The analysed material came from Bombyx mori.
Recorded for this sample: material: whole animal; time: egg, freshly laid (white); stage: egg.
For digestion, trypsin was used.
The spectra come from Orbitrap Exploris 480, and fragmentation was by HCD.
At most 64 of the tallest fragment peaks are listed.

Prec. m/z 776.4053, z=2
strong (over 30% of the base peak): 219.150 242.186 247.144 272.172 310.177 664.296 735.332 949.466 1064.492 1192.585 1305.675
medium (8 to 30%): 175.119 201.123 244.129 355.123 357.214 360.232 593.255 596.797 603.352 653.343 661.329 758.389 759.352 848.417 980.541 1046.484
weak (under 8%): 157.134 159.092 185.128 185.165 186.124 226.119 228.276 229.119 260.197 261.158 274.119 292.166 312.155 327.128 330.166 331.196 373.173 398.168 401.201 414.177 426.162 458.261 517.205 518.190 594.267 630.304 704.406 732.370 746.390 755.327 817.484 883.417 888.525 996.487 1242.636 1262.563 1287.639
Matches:
1. FVLKDTIAAN(-17.03)GEYK (likely)
Peak assignments: 157.134 is int. IA-CO, 185.128 is int. IA, 219.150 is a2+, 242.186 is int. LK, 244.129 is int. KD, 247.144 is b2+, 292.166 is y2-H2O+, 310.177 is y2+, 312.155 is int. DTI-H2O, 330.166 is int. DTI, 357.214 is int. LKD, 360.232 is b3+, 401.201 is int. DTIA, 458.261 is int. LKDT, 593.255 is y5+, 596.797 is y11++, 603.352 is b5+, 653.343 is y12++, 664.296 is y6+, 704.406 is b6+, 735.332 is y7+, 817.484 is b7+, 848.417 is y8+, 888.525 is b8+, 949.466 is y9+, 1046.484 is y10-H2O+, 1064.492 is y10+, 1192.585 is y11+, 1242.636 is b12+, 1305.675 is y12+